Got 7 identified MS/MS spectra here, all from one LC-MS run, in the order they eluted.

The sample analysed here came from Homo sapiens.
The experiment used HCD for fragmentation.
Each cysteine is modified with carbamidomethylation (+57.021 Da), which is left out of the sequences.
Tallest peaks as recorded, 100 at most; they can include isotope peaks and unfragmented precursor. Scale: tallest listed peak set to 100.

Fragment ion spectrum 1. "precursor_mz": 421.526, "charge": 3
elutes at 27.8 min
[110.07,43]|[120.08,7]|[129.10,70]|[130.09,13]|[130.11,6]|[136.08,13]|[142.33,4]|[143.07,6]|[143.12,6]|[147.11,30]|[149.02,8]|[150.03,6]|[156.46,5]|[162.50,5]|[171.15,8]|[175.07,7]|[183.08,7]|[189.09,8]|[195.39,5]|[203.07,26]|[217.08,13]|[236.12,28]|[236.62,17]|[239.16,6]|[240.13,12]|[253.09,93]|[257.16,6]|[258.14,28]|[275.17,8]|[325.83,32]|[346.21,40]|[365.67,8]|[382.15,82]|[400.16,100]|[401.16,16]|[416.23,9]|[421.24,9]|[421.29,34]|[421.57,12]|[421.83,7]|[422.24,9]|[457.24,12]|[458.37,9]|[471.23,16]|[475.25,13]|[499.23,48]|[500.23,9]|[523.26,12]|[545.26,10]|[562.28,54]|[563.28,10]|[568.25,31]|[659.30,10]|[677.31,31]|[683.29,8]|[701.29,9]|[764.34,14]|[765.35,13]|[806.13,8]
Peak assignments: 147.11 y1 +K, 275.17 y2 +Q, 346.21 y3 +A, 475.25 y4 +E, 562.28 y5 +S, 677.31 y6 +D, 764.34 y7 +S, 253.09 b2 +HD, 400.16 b3 +F, 499.23 b4 +V, 701.29 b6 +SD, 129.10 y1-H2O, 130.09 y1-NH3, 257.16 y2-H2O, 258.14 y2-NH3, 457.24 y4-H2O, 545.26 y5-NH3, 659.30 y6-H2O, 382.15 b3-H2O, 568.25 b5-H2O, 683.29 b6-H2O, 471.23 a4, 175.07 int. SD-CO, 189.09 int. SE-CO, 203.07 int. SD, 217.08 int. SE, 110.07 immonium H, 120.08 immonium F, 130.11 y1-H2O isotope, 401.16 b3 isotope, 500.23 b4 isotope, 563.28 y5 isotope
Interpretation: HDFVSDSEAQK
Probability correct: 0.99
Molecular formula: C53H79N15O21
Observed mass: 1261.556 Da

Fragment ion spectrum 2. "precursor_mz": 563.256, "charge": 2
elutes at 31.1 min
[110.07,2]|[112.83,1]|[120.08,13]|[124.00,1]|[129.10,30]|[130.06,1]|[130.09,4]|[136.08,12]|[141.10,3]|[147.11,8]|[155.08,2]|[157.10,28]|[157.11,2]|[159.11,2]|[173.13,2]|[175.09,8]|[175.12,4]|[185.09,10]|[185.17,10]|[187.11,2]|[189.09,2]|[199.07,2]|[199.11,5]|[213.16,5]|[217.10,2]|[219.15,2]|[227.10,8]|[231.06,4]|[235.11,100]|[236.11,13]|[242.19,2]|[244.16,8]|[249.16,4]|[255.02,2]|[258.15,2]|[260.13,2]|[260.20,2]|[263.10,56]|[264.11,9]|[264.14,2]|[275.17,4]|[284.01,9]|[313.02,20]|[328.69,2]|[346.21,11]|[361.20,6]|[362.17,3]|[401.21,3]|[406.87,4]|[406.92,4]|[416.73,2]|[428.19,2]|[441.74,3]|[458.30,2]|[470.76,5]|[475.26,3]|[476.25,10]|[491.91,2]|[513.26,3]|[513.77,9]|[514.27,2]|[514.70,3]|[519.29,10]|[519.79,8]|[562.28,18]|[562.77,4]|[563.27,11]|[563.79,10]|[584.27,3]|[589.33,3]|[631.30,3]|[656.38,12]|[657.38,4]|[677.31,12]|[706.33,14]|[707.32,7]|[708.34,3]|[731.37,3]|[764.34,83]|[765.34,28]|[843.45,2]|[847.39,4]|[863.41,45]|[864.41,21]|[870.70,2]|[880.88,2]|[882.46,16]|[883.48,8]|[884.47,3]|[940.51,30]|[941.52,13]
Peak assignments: 147.11 y1 +K, 275.17 y2 +Q, 346.21 y3 +A, 475.26 y4 +E, 677.31 y6 +DS, 764.34 y7 +S, 863.41 y8 +V, 263.10 b2 +DF, 362.17 b3 +V, 129.10 y1-H2O, 130.09 y1-NH3, 258.15 y2-NH3, 235.11 a2, 159.11 int. VS-CO, 187.11 int. VS, 120.08 immonium F, 236.11 a2 isotope, 264.11 b2 isotope, 765.34 y7 isotope, 864.41 y8 isotope
Interpretation: DFVSDSEAQK
Probability correct: 0.99
Molecular formula: C47H72N12O20
Observed mass: 1124.497 Da

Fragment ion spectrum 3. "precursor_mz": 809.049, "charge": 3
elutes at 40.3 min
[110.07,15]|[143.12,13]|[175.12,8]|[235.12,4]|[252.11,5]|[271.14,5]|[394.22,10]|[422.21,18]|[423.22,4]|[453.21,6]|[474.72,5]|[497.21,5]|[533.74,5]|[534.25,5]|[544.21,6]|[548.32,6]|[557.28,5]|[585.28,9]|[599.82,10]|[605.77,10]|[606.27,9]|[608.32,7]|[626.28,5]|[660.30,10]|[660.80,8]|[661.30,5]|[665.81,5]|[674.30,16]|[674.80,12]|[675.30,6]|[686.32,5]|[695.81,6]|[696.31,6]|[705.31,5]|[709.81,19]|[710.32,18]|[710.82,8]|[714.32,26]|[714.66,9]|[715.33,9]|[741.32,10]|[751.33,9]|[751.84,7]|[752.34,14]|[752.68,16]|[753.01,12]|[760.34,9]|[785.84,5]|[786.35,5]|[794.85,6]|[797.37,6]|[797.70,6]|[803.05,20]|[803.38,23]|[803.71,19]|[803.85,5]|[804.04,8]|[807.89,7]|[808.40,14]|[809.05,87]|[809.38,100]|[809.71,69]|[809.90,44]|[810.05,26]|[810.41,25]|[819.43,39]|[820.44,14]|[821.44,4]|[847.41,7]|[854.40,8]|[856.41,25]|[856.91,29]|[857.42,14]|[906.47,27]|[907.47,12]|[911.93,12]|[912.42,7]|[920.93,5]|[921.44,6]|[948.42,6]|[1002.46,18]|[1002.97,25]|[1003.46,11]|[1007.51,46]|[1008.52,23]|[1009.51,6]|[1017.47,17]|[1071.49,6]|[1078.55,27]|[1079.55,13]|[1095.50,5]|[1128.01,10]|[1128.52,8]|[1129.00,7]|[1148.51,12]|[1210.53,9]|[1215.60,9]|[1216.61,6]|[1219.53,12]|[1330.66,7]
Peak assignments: 175.12 y1 +R, 548.32 y4 +PLY, 819.43 y7 +PSS, 906.47 y8 +S, 1007.51 y9 +T, 1078.55 y10 +A, 1215.60 y11 +H, 856.41 y15++, 920.93 y16++ +E, 1002.46 y17++ +Y, 1128.01 y20++ +GGH, 752.34 y20+++, 422.21 b5, 585.28 b6 +Y, 714.32 b7 +E, 948.42 b9 +PH, 474.72 b9++, 1095.50 b10 +F, 1210.53 b11 +D, 605.77 b11++, 674.30 b12++ +H, 709.81 b13++ +A, 760.34 b14++ +T, 803.85 b15++ +S, 847.41 y15-H2O++, 911.93 y16-H2O++, 912.42 y16-NH3++, 696.31 b7-H2O, 751.33 b14-H2O++, 794.85 b15-H2O++, 143.12 a2, 394.22 a5, 557.28 a6, 686.32 a7, 803.05 p-H2O+++, 809.05 p+++, 235.12 int. PH, 252.11 int. GGH, 497.21 int. PHFD, 705.31 int. PHFDHA, 110.07 immonium H, 423.22 b5 isotope, 606.27 b11++ isotope, 674.80 b12++ isotope, 710.32 b13++ isotope, 715.33 b7 isotope, 751.84 b14-H2O++ isotope, 752.68 y20+++ isotope, 753.01 y20+++ 2nd isotope, 803.38 p-H2O+++ isotope, 803.71 p-H2O+++ 2nd isotope, 804.04 p-H2O+++ 3rd isotope, 809.38 p+++ isotope, 809.71 p+++ 2nd isotope, 810.05 p+++ 3rd isotope, 820.44 y7 isotope, 821.44 y7 2nd isotope, 856.91 y15++ isotope, 857.42 y15++ 2nd isotope, 907.47 y8 isotope, 921.44 y16++ isotope, 1002.97 y17++ isotope, 1003.46 y17++ 2nd isotope, 1008.52 y9 isotope, 1009.51 y9 2nd isotope, 1079.55 y10 isotope, 1128.52 y20++ isotope, 1216.61 y11 isotope
Interpretation: GIGGHYEPHFDHATSPSSPLYR
Probability correct: 0.99
Molecular formula: C109H153N31O33
Observed mass: 2424.125 Da

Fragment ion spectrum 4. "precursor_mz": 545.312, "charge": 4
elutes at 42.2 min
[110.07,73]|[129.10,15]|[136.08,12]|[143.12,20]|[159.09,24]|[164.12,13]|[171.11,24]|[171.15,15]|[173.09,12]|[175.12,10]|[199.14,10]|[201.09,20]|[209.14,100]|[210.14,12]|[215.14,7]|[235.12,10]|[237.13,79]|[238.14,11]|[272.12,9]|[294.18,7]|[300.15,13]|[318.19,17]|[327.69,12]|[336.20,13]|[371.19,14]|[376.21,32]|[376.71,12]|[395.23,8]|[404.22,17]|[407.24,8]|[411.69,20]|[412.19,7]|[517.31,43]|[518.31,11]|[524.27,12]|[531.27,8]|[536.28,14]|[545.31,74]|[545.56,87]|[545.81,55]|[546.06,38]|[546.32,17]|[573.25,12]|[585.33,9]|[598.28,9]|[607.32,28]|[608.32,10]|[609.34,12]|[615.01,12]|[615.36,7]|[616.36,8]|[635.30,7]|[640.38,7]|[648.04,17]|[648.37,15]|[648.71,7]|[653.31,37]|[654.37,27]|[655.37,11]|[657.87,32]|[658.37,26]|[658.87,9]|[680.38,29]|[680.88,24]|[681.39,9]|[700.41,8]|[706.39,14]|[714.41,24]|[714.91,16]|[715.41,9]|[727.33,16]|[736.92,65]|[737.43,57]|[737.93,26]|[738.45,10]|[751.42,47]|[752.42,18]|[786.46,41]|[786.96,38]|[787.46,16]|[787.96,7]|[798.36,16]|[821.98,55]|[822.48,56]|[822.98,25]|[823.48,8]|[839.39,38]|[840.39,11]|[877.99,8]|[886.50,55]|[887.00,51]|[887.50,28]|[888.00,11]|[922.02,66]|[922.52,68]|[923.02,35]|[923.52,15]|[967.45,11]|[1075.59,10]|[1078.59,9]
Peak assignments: 175.12 y1 +R, 404.22 y3 +QT, 517.31 y4 +L, 654.37 y5 +H, 327.69 y5++, 751.42 y6 +P, 376.21 y6++, 1075.59 y9 +PNI, 616.36 y10++ +R, 680.38 y11++ +Q, 736.92 y12++ +I, 786.46 y13++ +V, 821.98 y14++ +A, 886.50 y15++ +E, 922.02 y16++ +A, 615.01 y16+++, 648.04 y17+++ +V, 237.13 b2 +HV, 336.20 b3 +V, 407.24 b4 +A, 536.28 b5 +E, 607.32 b6 +A, 706.39 b7 +V, 657.87 b12++, 714.41 b13++ +I, 877.99 y15-NH3++, 318.19 b3-H2O, 209.14 a2, 545.31 p++++, 143.12 int. VA-CO, 171.11 int. VA, 171.15 int. VV-CO, 173.09 int. AE-CO, 199.14 int. VV, 201.09 int. AE, 235.12 int. PH, 272.12 int. AEA, 300.15 int. VAE, 371.19 int. VAEA, 110.07 immonium H, 210.14 a2 isotope, 238.14 b2 isotope, 376.71 y6++ isotope, 518.31 y4 isotope, 545.56 p++++ isotope, 545.81 p++++ 2nd isotope, 546.06 p++++ 3rd isotope, 608.32 b6 isotope, 648.37 y17+++ isotope, 648.71 y17+++ 2nd isotope, 658.37 b12++ isotope, 658.87 b12++ 2nd isotope, 680.88 y11++ isotope, 714.91 b13++ isotope, 715.41 b13++ 2nd isotope, 737.43 y12++ isotope, 737.93 y12++ 2nd isotope, 752.42 y6 isotope, 786.96 y13++ isotope, 787.46 y13++ 2nd isotope, 787.96 y13++ 3rd isotope, 822.48 y14++ isotope, 822.98 y14++ 2nd isotope, 823.48 y14++ 3rd isotope, 887.00 y15++ isotope, 887.50 y15++ 2nd isotope, 888.00 y15++ 3rd isotope, 922.52 y16++ isotope, 923.02 y16++ 2nd isotope, 923.52 y16++ 3rd isotope
Interpretation: HVVAEAVIQRPNIPHLQTR
Probability correct: 0.99
Molecular formula: C96H160N32O26
Observed mass: 2177.219 Da

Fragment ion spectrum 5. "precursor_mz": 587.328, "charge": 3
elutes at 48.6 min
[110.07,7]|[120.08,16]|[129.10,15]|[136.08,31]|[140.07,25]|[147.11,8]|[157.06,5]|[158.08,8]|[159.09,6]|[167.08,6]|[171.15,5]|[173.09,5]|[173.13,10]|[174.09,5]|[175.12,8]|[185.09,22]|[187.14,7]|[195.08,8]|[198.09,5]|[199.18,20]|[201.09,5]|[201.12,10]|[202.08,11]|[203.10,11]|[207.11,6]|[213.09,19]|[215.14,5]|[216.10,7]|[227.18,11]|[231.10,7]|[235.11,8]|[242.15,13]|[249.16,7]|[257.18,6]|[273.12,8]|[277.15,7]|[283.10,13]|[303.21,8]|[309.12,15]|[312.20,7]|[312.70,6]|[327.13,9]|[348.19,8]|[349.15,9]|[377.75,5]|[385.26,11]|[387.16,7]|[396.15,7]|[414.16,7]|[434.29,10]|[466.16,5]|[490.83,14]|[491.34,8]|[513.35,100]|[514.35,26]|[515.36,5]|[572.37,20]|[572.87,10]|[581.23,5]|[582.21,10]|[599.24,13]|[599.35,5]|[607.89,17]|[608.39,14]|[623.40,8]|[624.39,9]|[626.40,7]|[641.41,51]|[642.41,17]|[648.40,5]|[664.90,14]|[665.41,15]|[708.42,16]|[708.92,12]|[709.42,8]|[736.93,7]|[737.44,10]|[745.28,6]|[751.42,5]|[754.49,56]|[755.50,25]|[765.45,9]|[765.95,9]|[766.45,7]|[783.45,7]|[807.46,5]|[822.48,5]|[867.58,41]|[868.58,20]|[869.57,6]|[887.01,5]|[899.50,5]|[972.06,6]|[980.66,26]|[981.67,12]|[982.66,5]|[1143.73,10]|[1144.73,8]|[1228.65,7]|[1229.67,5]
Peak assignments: 147.11 y1 +K, 303.21 y2 +R, 513.35 y4 +PI, 257.18 y4++, 641.41 y5 +Q, 754.49 y6 +L, 377.75 y6++, 867.58 y7 +L, 434.29 y7++, 980.66 y8 +L, 490.83 y8++, 1143.73 y9 +Y, 572.37 y9++, 607.89 y10++ +A, 664.90 y11++ +N, 708.42 y12++ +S, 765.45 y13++ +N, 231.10 b2 +ET, 129.10 y1-H2O, 624.39 y5-NH3, 312.70 y5-NH3++, 213.09 b2-H2O, 327.13 b3-H2O, 414.16 b4-H2O, 599.24 b6-H2O, 203.10 a2, 174.09 int. NS-CO, 198.09 int. TN-H2O, 199.18 int. LL-CO, 202.08 int. NS, 207.11 int. AY-CO, 216.10 int. TN, 227.18 int. LL, 235.11 int. AY, 242.15 int. LQ, 249.16 int. YL-CO, 273.12 int. SNA, 277.15 int. YL, 348.19 int. AYL, 349.15 int. NAY, 387.16 int. NSNA, 136.08 immonium Y, 491.34 y8++ isotope, 514.35 y4 isotope, 515.36 y4 2nd isotope, 572.87 y9++ isotope, 608.39 y10++ isotope, 642.41 y5 isotope, 665.41 y11++ isotope, 708.92 y12++ isotope, 709.42 y12++ 2nd isotope, 755.50 y6 isotope, 765.95 y13++ isotope, 766.45 y13++ 2nd isotope, 868.58 y7 isotope, 981.67 y8 isotope, 982.66 y8 2nd isotope, 1144.73 y9 isotope
Interpretation: ETNSNAYLLLQPIRK
Probability correct: 0.99
Molecular formula: C78H130N22O24
Observed mass: 1758.962 Da

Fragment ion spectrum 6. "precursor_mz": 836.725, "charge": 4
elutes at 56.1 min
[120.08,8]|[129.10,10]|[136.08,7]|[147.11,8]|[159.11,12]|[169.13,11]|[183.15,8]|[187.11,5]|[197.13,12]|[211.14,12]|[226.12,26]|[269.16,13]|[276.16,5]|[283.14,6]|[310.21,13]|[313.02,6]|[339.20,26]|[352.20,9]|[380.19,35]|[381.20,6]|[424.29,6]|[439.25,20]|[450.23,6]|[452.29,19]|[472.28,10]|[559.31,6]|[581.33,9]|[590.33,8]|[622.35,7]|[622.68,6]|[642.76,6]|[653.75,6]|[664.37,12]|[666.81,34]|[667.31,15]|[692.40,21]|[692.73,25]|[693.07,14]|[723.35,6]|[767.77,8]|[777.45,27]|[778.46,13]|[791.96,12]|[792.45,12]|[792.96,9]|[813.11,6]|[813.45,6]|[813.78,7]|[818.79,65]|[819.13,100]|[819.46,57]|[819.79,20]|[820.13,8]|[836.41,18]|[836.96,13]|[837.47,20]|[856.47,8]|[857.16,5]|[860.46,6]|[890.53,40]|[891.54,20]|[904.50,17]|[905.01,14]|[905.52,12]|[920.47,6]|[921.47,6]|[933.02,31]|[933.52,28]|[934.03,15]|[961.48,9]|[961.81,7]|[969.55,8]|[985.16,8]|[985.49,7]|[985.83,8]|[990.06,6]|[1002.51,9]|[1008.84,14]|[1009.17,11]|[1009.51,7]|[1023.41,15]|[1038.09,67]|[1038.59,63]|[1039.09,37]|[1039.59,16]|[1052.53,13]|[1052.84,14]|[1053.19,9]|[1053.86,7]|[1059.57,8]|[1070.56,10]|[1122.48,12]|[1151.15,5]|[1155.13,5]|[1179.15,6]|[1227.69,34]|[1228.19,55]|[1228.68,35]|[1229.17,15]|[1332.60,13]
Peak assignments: 147.11 y1 +K, 276.16 y2 +E, 472.28 y4 +PV, 559.31 y5 +S, 791.96 y14++, 904.50 y16++ +PQ, 933.02 y17++ +G, 622.35 y17+++, 1038.09 y19++ +PL, 692.40 y19+++, 1179.15 y22++ +GPQ, 1227.69 y23++ +P, 818.79 y23+++, 856.47 y24+++ +I, 197.13 b2 +PV, 310.21 b3 +L, 439.25 b4 +E, 664.37 b6 +PQ, 777.45 b7 +L, 890.53 b8 +I, 129.10 y1-H2O, 169.13 a2, 183.15 int. IP-CO, 211.14 int. IP, 226.12 int. PQ, 283.14 int. GPQ, 339.20 int. PQL, 380.19 int. PGPQ, 452.29 int. PQLI, 590.33 int. PGPQPL, 381.20 int. PGPQ isotope, 622.68 y17+++ isotope, 692.73 y19+++ isotope, 693.07 y19+++ 2nd isotope, 778.46 b7 isotope, 819.13 y23+++ isotope, 819.46 y23+++ 2nd isotope, 819.79 y23+++ 3rd isotope, 891.54 b8 isotope, 905.01 y16++ isotope, 905.52 y16++ 2nd isotope, 933.52 y17++ isotope, 934.03 y17++ 2nd isotope, 1038.59 y19++ isotope, 1039.09 y19++ 2nd isotope, 1039.59 y19++ 3rd isotope, 1228.19 y23++ isotope, 1228.68 y23++ 2nd isotope
Interpretation: PVLEPQLIPGPQPLGPQPVHRPNPLLSPVEK
Probability correct: 0.99
Molecular formula: C155H251N41O41
Observed mass: 3342.871 Da

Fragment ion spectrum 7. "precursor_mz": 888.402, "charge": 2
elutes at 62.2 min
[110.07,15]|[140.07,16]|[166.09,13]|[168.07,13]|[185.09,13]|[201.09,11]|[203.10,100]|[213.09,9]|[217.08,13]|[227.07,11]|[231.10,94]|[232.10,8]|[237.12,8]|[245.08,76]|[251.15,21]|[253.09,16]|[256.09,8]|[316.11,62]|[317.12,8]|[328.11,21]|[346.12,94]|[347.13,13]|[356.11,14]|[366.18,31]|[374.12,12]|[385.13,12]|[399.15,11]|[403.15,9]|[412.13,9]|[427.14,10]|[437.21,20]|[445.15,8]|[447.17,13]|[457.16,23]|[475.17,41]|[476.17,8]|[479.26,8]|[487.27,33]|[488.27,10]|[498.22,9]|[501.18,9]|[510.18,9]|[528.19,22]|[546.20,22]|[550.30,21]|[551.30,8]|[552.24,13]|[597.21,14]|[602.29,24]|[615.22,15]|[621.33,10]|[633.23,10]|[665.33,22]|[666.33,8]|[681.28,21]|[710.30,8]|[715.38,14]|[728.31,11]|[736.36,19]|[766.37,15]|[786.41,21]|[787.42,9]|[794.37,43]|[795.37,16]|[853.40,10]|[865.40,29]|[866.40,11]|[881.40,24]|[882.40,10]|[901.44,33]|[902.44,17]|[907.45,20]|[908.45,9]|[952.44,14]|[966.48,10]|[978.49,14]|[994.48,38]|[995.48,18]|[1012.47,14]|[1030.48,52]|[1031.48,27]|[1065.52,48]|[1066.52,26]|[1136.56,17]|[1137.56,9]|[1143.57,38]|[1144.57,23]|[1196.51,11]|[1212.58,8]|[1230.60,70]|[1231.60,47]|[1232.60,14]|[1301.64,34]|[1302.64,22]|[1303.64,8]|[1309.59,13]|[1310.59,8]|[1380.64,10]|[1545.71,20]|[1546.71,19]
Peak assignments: 166.09 y1 +F, 237.12 y2 +A, 487.27 y4 +HL, 602.29 y5 +D, 715.38 y6 +L, 786.41 y7 +A, 901.44 y8 +D, 1030.48 y9 +E, 1143.57 y10 +L, 1230.60 y11 +S, 1301.64 y12 +A, 1545.71 y14 +DE, 231.10 b2 +TE, 346.12 b3 +D, 475.17 b4 +E, 546.20 b5 +A, 633.23 b6 +S, 1012.47 y9-H2O, 1212.58 y11-H2O, 213.09 b2-H2O, 328.11 b3-H2O, 457.16 b4-H2O, 528.19 b5-H2O, 615.22 b6-H2O, 728.31 b7-H2O, 203.10 a2, 447.17 a4, 201.09 int. EA, 217.08 int. ED-CO, 227.07 int. ED-H2O, 245.08 int. ED, 251.15 int. HL, 253.09 int. DH, 316.11 int. DEA, 356.11 int. EDE-H2O, 366.18 int. LDH, 374.12 int. EDE, 403.15 int. DEAS, 437.21 int. ALDH, 479.26 int. LDHL, 110.07 immonium H, 232.10 b2 isotope, 317.12 int. DEA isotope, 347.13 b3 isotope, 476.17 b4 isotope, 488.27 y4 isotope, 787.42 y7 isotope, 902.44 y8 isotope, 1031.48 y9 isotope, 1144.57 y10 isotope, 1231.60 y11 isotope, 1232.60 y11 2nd isotope, 1302.64 y12 isotope, 1303.64 y12 2nd isotope, 1546.71 y14 isotope
Interpretation: TEDEASLEDALDHLAF
Probability correct: 0.99
Molecular formula: C76H114N18O31
Observed mass: 1774.789 Da